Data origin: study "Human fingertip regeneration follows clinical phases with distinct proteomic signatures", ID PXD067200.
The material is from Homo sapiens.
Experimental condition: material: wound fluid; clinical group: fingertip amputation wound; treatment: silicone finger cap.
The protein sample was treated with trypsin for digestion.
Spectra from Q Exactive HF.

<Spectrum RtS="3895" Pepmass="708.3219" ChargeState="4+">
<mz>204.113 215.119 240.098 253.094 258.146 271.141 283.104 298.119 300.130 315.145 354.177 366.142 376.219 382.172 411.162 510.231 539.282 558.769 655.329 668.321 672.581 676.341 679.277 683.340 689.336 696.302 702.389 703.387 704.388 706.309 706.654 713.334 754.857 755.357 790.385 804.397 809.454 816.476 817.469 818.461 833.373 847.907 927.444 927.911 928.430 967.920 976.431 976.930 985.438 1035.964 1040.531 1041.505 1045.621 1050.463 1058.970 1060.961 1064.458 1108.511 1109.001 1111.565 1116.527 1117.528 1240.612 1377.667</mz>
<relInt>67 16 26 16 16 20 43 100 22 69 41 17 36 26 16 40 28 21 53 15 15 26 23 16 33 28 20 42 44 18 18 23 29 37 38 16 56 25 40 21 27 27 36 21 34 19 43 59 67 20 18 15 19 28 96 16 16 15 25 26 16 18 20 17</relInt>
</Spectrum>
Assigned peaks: 376.219 [y3], 539.282 [y4], 676.341 [y5], 790.385 [y6], 927.444 [y7], 1040.531 [y8], 1111.565 [y9], 1240.612 [y10], 1377.667 [y11], 689.336 [y11 2+], 754.857 [y12 2+], 804.397 [y13 2+], 847.907 [y14 2+], 985.438 [y16 2+], 1058.970 [y17 2+], 706.309 [y17 3+], 1108.511 [y18 2+], 315.145 [b2], 258.146 [y2-NH3], 976.930 [y16-NH3 2+], 1050.463 [y17-NH3 2+], 298.119 [b2-NH3], 271.141 [GNV internal], 755.357 [y12 2+ iso1]
Plausible peptides:
1) WQEGNVFS[Formyl]C[Carbamidomethyl]SVMHEALHNHYTQK	85%
Chemical formula: C123H176N36O38S2; Precursor mass error: +7.0 ppm; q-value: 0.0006; From protein: Immunoglobulin heavy constant gamma 4 (IGHG4, P01861); Position in protein: 297-319; Order not shown by the fragments: W1-Q2, E3-N5, S8-C9, T21-K23